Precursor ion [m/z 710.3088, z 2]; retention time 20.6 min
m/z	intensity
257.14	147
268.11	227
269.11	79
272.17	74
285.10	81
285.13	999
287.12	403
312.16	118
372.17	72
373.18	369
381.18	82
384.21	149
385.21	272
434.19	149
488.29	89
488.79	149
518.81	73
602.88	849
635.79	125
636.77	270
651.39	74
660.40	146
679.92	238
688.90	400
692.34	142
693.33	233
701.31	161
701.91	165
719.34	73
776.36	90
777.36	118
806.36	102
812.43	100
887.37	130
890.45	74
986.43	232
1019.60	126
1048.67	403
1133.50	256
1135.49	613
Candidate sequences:
* FHSNQSADVFHM	99%
Formula: C62H86N18O19S; Explained intensity: 45%; Cleavages seen: 9 of 11; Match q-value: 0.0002; Protein: DUF1521 domain-containing protein (MXAN_2458, Q1D9J5); Protein's organism: Myxococcus xanthus; Stretches of unproven order: N4-Q5, A7-D8
Fragment annotation: 257.14 = a2, 269.11 = y2-18, 285.13 = b2, 287.12 = y2, 372.17 = b3, 384.21 = int(VFH), 434.19 = y3, 635.79 = b11(2+), 636.77 = y11(2+), 701.31 = b6, 806.36 = y7, 887.37 = b8, 986.43 = b9, 1133.50 = b10, 1135.49 = y10

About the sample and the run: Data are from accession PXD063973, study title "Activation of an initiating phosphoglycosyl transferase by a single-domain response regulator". The sample comes from Myxococcus xanthus DK 1622. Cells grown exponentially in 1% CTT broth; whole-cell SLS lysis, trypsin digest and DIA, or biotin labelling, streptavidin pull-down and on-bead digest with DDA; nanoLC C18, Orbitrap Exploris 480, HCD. Sample conditions: strain: DK1622 background; material: cells. Digested with trypsin. Setup: Orbitrap Exploris 480, HCD.